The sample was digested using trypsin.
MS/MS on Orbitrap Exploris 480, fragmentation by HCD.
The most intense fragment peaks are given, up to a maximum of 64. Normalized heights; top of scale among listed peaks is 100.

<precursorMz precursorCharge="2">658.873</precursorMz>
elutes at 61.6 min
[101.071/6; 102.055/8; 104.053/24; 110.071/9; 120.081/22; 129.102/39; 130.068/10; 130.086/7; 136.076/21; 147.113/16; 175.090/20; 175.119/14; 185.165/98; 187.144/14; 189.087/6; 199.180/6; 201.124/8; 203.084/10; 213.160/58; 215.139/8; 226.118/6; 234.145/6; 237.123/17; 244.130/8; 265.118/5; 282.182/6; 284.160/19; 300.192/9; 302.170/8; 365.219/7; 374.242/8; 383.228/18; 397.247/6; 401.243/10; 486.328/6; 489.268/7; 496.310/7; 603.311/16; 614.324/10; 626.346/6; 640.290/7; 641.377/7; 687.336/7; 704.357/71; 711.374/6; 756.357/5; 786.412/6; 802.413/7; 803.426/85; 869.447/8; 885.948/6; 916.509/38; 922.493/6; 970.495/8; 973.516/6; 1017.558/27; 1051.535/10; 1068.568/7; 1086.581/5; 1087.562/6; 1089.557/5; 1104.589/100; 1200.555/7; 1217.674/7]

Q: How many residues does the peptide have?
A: It has 12 residues.

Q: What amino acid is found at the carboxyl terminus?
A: Residue: lysine (K).

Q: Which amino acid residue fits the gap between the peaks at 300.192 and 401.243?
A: The interval measures 101.051 and matches threonine (T), residue mass 101.048.

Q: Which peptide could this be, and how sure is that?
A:
1) VLSTLVTNDNLK (99%)

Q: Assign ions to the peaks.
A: y1-18 at 129.102, y1-17 at 130.086, y1 at 147.113, a2 at 185.165, int. TL-28 at 187.144, int. ST at 189.087, int. LS at 201.124, b2 at 213.160, int. TL at 215.139, b3-18 at 282.182, int. LST-18 at 284.160, b3 at 300.192, int. LST at 302.170, y3 at 374.242, b4-18 at 383.228, b4 at 401.243, y4 at 489.268, b5-18 at 496.310, y5 at 603.311, y6-17 at 687.336, y6 at 704.357, y7 at 803.426, y8 at 916.509, y9 at 1017.558, y10-18 at 1086.581, y10-17 at 1087.562, y10 at 1104.589, y11 at 1217.674